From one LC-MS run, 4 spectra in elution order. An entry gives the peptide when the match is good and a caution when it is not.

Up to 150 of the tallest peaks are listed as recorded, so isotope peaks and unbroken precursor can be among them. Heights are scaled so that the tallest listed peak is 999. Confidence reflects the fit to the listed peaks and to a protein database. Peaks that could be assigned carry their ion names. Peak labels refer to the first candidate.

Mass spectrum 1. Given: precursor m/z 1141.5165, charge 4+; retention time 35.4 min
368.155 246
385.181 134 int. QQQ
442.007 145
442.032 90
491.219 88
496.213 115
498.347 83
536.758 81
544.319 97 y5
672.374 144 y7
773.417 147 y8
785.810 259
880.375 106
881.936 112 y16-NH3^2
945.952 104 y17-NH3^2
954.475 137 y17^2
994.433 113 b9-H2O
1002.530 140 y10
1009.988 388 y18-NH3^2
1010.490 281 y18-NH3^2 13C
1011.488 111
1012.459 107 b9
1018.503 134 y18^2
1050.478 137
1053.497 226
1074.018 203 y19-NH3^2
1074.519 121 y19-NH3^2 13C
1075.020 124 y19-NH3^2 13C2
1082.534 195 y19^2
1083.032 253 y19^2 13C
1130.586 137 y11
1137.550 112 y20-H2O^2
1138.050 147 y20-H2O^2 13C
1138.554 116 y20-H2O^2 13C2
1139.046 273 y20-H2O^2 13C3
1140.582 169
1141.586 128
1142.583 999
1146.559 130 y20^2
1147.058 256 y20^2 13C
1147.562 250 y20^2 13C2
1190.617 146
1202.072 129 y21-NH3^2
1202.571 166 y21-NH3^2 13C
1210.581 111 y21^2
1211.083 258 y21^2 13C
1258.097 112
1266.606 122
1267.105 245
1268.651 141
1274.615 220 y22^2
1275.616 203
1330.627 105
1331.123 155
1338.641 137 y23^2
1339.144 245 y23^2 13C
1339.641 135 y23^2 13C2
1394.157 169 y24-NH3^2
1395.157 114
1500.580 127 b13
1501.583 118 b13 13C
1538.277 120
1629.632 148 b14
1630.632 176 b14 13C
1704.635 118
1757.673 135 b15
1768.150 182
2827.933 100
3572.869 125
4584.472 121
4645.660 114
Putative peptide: EKPGNEEVEDDEEEQQQQQQQQQQQQQHQTQTGAGQIAR isolated at M+2 (leaning, 80%); alternatively something unlisted (doubtful, 20%)

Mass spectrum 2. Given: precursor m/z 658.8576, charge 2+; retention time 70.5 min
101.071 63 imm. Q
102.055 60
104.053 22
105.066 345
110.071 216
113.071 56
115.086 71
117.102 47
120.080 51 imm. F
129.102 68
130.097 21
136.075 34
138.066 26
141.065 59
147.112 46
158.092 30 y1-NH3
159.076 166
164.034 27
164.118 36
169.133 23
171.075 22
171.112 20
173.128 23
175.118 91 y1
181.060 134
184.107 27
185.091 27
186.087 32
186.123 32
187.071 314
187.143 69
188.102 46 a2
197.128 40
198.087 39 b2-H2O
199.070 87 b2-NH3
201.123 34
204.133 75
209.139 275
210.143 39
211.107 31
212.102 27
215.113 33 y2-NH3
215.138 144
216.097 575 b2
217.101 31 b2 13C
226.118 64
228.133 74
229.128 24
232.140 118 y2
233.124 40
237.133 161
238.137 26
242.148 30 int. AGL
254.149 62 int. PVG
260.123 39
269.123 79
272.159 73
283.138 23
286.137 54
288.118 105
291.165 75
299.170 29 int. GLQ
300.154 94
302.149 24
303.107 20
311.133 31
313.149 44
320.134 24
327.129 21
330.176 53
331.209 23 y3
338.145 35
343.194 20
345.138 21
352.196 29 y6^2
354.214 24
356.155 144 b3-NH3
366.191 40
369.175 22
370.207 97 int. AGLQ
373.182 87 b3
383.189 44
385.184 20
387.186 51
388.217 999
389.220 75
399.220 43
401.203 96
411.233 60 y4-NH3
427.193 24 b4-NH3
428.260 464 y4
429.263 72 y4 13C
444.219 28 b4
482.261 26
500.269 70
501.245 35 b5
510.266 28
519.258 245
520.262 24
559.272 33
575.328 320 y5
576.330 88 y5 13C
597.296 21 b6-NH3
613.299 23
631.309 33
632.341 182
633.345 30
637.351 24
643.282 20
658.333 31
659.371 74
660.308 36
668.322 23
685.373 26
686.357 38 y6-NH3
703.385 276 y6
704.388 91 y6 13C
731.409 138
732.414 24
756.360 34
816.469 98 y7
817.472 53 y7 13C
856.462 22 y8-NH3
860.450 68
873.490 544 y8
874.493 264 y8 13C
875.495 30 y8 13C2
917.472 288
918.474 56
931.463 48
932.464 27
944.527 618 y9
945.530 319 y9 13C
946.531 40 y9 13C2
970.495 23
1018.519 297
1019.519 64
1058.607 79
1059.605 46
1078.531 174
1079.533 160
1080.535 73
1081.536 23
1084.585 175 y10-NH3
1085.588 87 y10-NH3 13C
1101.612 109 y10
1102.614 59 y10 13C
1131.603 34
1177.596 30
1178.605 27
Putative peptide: SQR[+0.9840]AGLQFPVGR (fairly confident, 90%)
Precursor error: +0.7 ppm
Share of listed intensity explained: 41%

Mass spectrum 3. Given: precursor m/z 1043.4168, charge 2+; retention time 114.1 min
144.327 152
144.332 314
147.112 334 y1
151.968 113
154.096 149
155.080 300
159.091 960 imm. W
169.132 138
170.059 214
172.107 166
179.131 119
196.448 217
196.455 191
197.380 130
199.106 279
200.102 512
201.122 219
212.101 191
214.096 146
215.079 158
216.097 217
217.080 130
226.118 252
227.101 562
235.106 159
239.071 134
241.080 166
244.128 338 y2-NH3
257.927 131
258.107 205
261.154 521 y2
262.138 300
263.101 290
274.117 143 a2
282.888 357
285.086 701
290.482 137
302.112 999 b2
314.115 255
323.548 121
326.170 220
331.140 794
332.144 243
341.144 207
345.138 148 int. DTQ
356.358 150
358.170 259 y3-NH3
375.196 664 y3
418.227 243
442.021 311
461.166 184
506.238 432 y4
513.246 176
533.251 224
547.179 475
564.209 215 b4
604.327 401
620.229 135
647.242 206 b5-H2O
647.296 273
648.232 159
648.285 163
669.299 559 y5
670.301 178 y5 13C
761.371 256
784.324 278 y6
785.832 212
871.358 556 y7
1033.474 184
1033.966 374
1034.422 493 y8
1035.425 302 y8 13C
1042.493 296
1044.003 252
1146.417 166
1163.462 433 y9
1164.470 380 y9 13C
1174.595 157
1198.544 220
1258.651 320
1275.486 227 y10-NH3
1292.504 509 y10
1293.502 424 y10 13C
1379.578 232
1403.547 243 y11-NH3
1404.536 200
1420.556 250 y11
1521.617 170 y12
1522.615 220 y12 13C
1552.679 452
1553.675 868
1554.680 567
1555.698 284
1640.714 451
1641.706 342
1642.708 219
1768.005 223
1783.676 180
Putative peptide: WDFDTQEEYSDYMNNK isolated at M+1 (confident, 99%)
Share of listed intensity explained: 36%
From protein: IK cytokine (ik, A0A671TTN1)

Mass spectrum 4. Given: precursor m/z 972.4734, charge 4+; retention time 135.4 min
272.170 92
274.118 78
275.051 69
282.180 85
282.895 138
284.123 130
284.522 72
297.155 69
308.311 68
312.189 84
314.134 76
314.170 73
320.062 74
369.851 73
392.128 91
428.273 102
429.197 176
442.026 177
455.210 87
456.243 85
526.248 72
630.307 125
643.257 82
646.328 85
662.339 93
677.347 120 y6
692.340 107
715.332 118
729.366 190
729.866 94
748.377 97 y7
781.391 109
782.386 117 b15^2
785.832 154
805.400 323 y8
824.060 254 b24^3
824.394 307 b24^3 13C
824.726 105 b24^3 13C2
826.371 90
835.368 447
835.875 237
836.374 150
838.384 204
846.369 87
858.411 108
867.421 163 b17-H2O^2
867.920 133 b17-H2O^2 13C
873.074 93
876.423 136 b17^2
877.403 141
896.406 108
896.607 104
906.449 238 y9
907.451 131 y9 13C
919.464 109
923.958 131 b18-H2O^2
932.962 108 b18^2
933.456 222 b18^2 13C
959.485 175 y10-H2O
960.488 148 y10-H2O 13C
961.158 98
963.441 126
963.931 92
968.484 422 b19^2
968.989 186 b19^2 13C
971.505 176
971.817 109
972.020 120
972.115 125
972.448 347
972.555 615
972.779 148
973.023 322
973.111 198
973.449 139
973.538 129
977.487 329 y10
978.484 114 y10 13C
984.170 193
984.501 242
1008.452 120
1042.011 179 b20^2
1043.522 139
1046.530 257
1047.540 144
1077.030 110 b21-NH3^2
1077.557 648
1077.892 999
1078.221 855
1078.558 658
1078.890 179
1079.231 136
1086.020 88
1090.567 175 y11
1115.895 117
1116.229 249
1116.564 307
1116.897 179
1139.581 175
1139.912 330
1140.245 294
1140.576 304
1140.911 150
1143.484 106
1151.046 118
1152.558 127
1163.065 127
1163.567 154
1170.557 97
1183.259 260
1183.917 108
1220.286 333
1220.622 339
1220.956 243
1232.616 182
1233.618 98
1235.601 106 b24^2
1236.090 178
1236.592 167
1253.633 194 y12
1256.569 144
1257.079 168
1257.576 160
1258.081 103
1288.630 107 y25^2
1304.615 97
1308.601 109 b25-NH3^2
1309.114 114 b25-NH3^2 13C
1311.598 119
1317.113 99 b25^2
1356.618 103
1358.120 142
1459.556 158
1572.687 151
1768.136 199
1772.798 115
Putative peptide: ERTNVANFPGHSGPVTSIAFSENGYYLATGAQDSSLK isolated at M+1 (leaning, 80%); alternatively ERTNVANFPGHSGPVTSIAFSEN[+0.9840]GYYLATGAQDSSLK (doubtful, 5%)
Either deamidation, or the instrument picked a heavier isotope.
From protein: Pre-mRNA-processing factor 19 (PRPF19, A0A671WYI7)

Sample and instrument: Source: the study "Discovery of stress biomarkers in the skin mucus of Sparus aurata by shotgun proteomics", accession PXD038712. Sample source (organism): Sparus aurata. Proteins were cut into peptides with trypsin. The instrument in this experiment was Q Exactive.